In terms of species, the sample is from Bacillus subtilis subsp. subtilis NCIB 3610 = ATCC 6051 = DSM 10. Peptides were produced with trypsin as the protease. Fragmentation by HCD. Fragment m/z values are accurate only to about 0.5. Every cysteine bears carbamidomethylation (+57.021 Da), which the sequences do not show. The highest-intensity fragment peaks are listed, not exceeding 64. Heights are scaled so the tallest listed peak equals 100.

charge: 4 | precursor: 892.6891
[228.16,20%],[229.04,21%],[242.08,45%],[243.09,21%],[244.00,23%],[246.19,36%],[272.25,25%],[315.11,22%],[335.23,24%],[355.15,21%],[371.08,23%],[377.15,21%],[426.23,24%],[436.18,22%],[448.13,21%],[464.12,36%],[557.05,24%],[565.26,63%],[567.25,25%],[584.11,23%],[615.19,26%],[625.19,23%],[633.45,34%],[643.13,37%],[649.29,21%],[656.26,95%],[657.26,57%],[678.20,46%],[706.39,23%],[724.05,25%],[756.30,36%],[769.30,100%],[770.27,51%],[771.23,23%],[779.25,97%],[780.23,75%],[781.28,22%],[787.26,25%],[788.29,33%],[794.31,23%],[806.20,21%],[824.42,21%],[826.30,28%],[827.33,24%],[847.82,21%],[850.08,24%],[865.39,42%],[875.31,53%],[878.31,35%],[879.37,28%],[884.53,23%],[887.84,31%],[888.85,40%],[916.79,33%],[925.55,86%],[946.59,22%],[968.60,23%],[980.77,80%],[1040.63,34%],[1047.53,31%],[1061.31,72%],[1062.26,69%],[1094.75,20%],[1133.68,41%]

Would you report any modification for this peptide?
The answer is no.

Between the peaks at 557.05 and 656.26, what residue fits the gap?
The gap amounts to 99.21; the matching residue is valine (V) at residue mass 99.07.

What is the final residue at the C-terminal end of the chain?
K, that is, lysine.

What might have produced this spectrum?
RDVWVIGVDKDQYAEGQVEGTDDNVTLTSMVK
ID confidence: very strong, 99%
Could also be: none

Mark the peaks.
246.19 = y2, 377.15 = y3, 464.12 = y4, 565.26 = y5, 678.20 = y6, 779.25 = y7, 878.31 = y8, 371.08 = b3, 557.05 = b4, 656.26 = b5, 769.30 = b6, 826.30 = b7, 925.55 = b8, 1040.63 = b9, 706.39 = b12++, 887.84 = b15++, 916.79 = b16++, 980.77 = b17++, 1094.75 = b19++, 228.16 = y2-H2O, 229.04 = y2-NH3, 244.00 = a2, 770.27 = b6 iso1

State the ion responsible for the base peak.
Peak m/z 769.30 -> b6: the first 6 residues (RDVWVI), charge 1+.

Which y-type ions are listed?
y2, y3, y4, y5, y6, y7 and y8.

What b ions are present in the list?
b3, b4, b5, b6, b7, b8, b9, b12, b15, b16, b17 and b19.